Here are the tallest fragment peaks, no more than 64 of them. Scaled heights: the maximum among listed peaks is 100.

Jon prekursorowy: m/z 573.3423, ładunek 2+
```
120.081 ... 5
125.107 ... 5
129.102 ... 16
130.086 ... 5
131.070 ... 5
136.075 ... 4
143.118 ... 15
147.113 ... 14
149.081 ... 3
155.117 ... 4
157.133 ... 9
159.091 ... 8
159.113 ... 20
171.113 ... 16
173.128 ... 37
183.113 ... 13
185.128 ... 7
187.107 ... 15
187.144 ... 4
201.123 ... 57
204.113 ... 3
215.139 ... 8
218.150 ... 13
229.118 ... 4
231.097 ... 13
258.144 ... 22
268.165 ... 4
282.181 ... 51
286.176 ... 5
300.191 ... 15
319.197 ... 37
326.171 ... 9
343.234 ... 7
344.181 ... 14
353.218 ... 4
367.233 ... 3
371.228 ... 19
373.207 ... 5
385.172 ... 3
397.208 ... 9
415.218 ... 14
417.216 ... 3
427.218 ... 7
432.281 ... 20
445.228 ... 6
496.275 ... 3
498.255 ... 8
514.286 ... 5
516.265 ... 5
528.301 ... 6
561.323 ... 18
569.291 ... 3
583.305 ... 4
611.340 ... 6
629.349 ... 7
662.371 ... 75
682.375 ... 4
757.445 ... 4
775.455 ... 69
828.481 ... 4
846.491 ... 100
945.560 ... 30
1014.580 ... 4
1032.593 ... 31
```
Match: LSVAITEITAK - very strong, 99%
PTMs: none | Formula: C51H92N12O17 | Calculated mass: 1144.6703 Da | Precursor mass error: -0.3 ppm | Order not shown by the fragments: none
Peak assignments:
y1: 147.113
y2: 218.150
y3: 319.197
y4: 432.281
y5: 561.323
y6: 662.371
y7: 775.455
y8: 846.491
y9: 945.560
y10: 1032.593
b2: 201.123
b3: 300.191
b4: 371.228
y1-H2O: 129.102
y1-NH3: 130.086
y7-H2O: 757.445
y8-H2O: 828.481
y10-H2O: 1014.580
b2-H2O: 183.113
b3-H2O: 282.181
b4-H2O: 353.218
a2: 173.128
a4: 343.234
int(VA-CO): 143.118
int(AI-CO): 157.133
int(SV-CO): 159.113
int(VA): 171.113
int(AI): 185.128
int(SV): 187.107
int(IT-CO): 187.144
int(IT): 215.139
int(TE): 231.097
int(SVA): 258.144
int(AIT-H2O): 268.165
int(AIT): 286.176
int(ITE-H2O): 326.171
int(ITE): 344.181
int(AITE): 415.218
int(TEIT): 445.228

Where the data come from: Taxon: Marchantia polymorpha. Digestion was done with trypsin. Which instrument and fragmentation? Orbitrap Exploris 480 and HCD.